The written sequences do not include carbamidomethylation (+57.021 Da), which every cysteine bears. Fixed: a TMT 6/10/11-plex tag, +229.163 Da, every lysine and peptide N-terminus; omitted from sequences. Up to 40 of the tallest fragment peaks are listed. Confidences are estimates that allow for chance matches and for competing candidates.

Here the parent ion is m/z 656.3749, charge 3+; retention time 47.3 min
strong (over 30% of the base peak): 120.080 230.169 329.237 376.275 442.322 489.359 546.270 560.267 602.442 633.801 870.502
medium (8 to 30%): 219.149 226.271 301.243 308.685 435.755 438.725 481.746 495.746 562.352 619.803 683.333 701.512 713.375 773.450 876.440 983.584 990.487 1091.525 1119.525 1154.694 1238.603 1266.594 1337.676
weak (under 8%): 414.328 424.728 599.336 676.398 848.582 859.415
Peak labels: 376.275 [y1]; 489.359 [y2]; 602.442 [y3]; 701.512 [y4]; 848.582 [y5]; 308.685 [b3++]; 876.440 [b5]; 438.725 [b5++]; 990.487 [b6]; 495.746 [b6++]; 1119.525 [b7]; 560.267 [b7++]; 1266.594 [b8]; 633.801 [b8++]; 683.333 [b9++]; 599.336 [b3-NH3]; 859.415 [b5-NH3]; 1238.603 [a8]; 120.080 [immonium F]; 230.169 [whole tag]
ID: RTEMENEFVLIK
Assignment confidence: confident
Modified residues: only the fixed ones
Calculated monoisotopic mass: 1966.0963 Da
Intensity explained: 57%
Bond coverage: 8 of 11
From protein: Keratin, type II cytoskeletal 8 (KRT8, P05787)
Location: 186-197
Order taken from the database: R1-E3, M4-E5

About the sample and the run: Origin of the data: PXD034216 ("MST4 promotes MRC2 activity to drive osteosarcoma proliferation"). Sampled organism(s): Homo sapiens. Recorded for this sample: strain: SaOS-2; material: osteosarcoma cells; tmt mix: MST4 overexpression and empty vector control, three replicates each. The protease here was trypsin. Fragmentation by HCD; spectra measured on Orbitrap Fusion.